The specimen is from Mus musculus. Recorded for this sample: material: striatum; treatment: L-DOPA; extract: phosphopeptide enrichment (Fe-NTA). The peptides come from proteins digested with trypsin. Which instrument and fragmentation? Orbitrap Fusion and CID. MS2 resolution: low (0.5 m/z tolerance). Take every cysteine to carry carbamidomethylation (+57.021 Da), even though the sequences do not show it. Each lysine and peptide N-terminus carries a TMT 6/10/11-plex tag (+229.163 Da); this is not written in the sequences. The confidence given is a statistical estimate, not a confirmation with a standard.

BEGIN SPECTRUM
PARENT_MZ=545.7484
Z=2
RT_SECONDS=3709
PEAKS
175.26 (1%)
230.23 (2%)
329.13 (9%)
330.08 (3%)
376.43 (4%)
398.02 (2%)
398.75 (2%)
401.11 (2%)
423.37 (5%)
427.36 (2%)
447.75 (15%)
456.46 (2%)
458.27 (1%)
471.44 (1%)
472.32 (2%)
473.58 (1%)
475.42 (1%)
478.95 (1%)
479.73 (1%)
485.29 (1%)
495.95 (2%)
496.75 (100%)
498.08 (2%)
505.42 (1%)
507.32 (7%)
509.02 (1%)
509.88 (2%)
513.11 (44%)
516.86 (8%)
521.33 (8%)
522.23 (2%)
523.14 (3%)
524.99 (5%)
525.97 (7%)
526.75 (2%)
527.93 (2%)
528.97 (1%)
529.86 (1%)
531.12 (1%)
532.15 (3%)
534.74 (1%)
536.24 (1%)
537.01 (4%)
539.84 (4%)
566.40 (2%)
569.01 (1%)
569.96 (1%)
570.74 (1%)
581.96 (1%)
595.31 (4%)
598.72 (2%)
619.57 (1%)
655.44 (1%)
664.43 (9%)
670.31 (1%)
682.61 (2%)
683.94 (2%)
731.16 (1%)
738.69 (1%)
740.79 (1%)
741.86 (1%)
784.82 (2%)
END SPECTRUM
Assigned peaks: y3 or b1 at 329.13, b4-H3PO4 or y6-H3PO4 at 664.43, prec-H3PO4++ at 496.75
Sequence: VS(+79.97)VS(+79.97)PGR, fairly high
PTMs: phosphorylation on S2 and phosphorylation on S4
Formula: C37[13C]4H74N11[15N]O18P2
Error: -0.1 ppm
Neutral mass: 1089.482 Da